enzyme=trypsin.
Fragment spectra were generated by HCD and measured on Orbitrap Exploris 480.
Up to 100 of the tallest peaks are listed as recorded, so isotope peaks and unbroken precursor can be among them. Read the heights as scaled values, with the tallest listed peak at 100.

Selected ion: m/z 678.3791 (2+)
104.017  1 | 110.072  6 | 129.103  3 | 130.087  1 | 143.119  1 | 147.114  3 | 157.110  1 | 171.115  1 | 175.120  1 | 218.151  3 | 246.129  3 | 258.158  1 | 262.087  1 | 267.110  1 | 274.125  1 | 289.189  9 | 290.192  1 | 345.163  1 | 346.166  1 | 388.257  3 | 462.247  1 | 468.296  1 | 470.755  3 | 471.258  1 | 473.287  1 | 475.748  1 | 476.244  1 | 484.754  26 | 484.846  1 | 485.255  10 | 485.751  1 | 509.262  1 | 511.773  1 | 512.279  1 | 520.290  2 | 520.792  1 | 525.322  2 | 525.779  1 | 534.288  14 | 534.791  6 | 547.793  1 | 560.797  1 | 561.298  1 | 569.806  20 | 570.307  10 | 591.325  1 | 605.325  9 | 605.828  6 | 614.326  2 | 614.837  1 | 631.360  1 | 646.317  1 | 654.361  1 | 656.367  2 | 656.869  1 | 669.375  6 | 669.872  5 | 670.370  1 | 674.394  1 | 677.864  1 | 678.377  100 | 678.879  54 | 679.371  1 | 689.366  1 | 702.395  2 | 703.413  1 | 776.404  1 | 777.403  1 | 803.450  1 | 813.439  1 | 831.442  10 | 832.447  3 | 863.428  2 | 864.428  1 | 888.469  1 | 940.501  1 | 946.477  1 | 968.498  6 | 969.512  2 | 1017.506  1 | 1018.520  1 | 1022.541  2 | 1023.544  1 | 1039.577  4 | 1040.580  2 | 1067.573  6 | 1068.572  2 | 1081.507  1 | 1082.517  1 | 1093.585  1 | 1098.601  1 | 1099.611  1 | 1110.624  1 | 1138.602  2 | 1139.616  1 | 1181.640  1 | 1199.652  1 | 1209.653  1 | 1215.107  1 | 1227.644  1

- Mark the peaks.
  110.072 is Imm-H; 129.103 is y1-H2O; 130.087 is y1-NH3; 143.119 is internal-VA-CO; 147.114 is y1; 171.115 is internal-VA; 218.151 is y2; 258.158 is b2; 267.110 is internal-EH; 289.189 is y3; 290.192 is y3 isotope; 388.257 is y4; 468.296 is b4; 475.748 is b8-H2O 2+; 484.754 is b8 2+; 485.255 is b8 2+ isotope; 525.322 is y5; 525.779 is b9-NH3 2+; 534.288 is b9 2+; 534.791 is b9 2+ isotope; 560.797 is b10-H2O 2+; 561.298 is b10-H2O 2+ isotope; 569.806 is b10 2+; 570.307 is b10 2+ isotope; 591.325 is y11-H2O 2+; 605.325 is b11 2+; 605.828 is b11 2+ isotope; 631.360 is b5; 654.361 is y6; 669.375 is p-H2O 2+; 669.872 is p-H2O 2+ isotope; 670.370 is p-H2O 2+ 2nd isotope; 678.377 is p 2+; 678.879 is p 2+ isotope; 702.395 is b6; 803.450 is a7; 831.442 is b7; 832.447 is b7 isotope; 888.469 is y8; 940.501 is a8; 968.498 is b8; 1039.577 is a9; 1040.580 is a9 isotope; 1067.573 is b9; 1068.572 is b9 isotope; 1098.601 is y10; 1099.611 is y10 isotope; 1138.602 is b10; 1181.640 is y11-H2O; 1199.652 is y11; 1209.653 is b11

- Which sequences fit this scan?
  RTPLYAEHVAAK (prob. 99%)

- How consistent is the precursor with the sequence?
  Calculated m/z 678.3751 implies an error of +5.8 ppm.

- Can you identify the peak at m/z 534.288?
  The ion b9 2+ accounts for m/z 534.288: the first 9 residues (RTPLYAEHV), charge 2+.